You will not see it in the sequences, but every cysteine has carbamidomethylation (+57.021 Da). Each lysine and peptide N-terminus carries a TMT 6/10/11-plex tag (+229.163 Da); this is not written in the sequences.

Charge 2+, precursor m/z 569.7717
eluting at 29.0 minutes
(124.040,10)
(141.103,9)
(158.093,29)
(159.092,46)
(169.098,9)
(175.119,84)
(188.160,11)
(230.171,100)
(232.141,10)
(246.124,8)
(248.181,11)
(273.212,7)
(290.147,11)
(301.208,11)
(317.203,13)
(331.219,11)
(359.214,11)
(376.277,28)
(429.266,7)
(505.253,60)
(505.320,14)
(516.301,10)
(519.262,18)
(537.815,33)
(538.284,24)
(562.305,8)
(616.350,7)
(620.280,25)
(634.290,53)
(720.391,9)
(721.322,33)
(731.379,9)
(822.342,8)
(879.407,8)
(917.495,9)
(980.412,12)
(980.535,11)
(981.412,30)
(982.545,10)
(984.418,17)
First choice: SSDDSWGR, probability 99%
Chemical formula: C44[13C]4H72N13[15N]O18
Precursor error: +3.1 ppm
Intensity explained: 57%
Bond coverage: 6 of 7
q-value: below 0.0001
Species: Mus musculus
Order taken from the database: S2-D3
Identified fragments: tag ion (230.171), y1 (175.119), y4 (505.253), b4 (634.290), imm. W (159.092), b5 (721.322), y1-NH3 (158.093), y5 (620.280), b3 (519.262), b1 (317.203), y2 (232.141), y7 (822.342)

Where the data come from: This one is from Mus musculus. The proteins were cleaved with trypsin. The instrument used was Orbitrap Fusion Lumos.